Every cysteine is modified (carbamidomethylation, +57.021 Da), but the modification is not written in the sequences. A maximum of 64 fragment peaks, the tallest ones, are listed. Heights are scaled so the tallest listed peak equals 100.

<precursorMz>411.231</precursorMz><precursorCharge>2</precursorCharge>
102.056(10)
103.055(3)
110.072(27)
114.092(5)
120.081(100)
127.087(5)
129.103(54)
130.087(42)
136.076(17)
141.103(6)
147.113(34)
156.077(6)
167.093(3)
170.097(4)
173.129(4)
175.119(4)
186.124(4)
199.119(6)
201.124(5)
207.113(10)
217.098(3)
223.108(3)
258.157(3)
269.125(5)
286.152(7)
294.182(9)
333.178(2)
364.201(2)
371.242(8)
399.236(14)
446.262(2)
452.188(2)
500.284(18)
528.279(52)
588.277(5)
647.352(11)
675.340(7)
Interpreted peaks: Imm-E at 102.06, Imm-F at 120.08, y1-H2O at 129.10, y1-NH3 at 130.09, y1 at 147.11, b2 at 186.12, y2 at 294.18, a4 at 371.24, b4 at 399.24, a5 at 500.28, b5 at 528.28
Rank 1: KGNVEFK
Match probability: 0.85
Alternatives: none
Molecular formula: C37H60N10O11 | Calculated monoisotopic mass: 820.4443 Da | Intensity explained: 69% | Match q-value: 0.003 | Source protein: Glyceraldehyde-3-phosphate dehydrogenase (GAPDHS, A0A3Q2LU41) | Position in protein: 116-122 | Residues whose order the peaks leave open: K1-G2, N3-V4

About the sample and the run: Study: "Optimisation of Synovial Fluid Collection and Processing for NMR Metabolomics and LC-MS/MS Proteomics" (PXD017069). Sample origin: Equus caballus. Sample details: material: synovial fluid; digestion: Lys-C then trypsin. Digest: trypsin. The spectra were recorded on Q Exactive.